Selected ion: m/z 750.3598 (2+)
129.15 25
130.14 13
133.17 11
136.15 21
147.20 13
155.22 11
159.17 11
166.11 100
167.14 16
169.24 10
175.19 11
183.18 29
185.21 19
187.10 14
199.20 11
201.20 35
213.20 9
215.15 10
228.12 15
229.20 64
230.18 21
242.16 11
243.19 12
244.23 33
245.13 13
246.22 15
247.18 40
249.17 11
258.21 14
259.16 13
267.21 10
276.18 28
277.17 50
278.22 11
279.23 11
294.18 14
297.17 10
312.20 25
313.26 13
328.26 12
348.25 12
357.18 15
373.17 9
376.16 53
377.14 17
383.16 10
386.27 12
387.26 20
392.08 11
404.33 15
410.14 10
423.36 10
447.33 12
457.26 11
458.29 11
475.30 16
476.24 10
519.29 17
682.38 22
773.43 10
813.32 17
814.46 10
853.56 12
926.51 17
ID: VM[Oxidation]EVVIMYDQEK
Est. probability: 99%
Competing matches: none close
Modified residues: oxidation on M2; Elemental formula: C65H106N14O22S2; Precursor error: +0.2 ppm; Share of listed intensity explained: 39%; Bond coverage: 10 of 11; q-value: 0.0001; Protein: Heterogeneous nuclear ribonucleoprotein 27C isoform X1 (LOC409961, A0A7M7GR07); Location: 129-140; Organism: Apis mellifera; Order not fixed by the main ion series: V1-M2
What each peak is:
| m/z | ion |
|---|---|
| 147.20 | y1 +K |
| 276.18 | y2 +E |
| 404.33 | y3 +Q |
| 519.29 | y4 +D |
| 682.38 | y5 +Y |
| 813.32 | y6 +M |
| 926.51 | y7 +I |
| 247.18 | b2 +VM[Oxidation] |
| 376.16 | b3 +E |
| 475.30 | b4 +V |
| 129.15 | y1-H2O |
| 258.21 | y2-H2O |
| 386.27 | y3-H2O |
| 387.26 | y3-NH3 |
| 229.20 | b2-H2O |
| 457.26 | b4-H2O |
| 348.25 | a3 |
| 447.33 | a4 |
| 136.15 | imm. Y |
| 377.14 | b3 M+1 |
| 814.46 | y6 M+1 |

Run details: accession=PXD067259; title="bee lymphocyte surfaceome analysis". Biological source: Apis mellifera. Conditions of this sample: material: hemocytes; extract: cell-surface tryptic shaving peptides. Cleaved with trypsin. Instrument used: Orbitrap Exploris 240. Fragmentation used: HCD. Expect fragment mass errors of up to 0.5 m/z.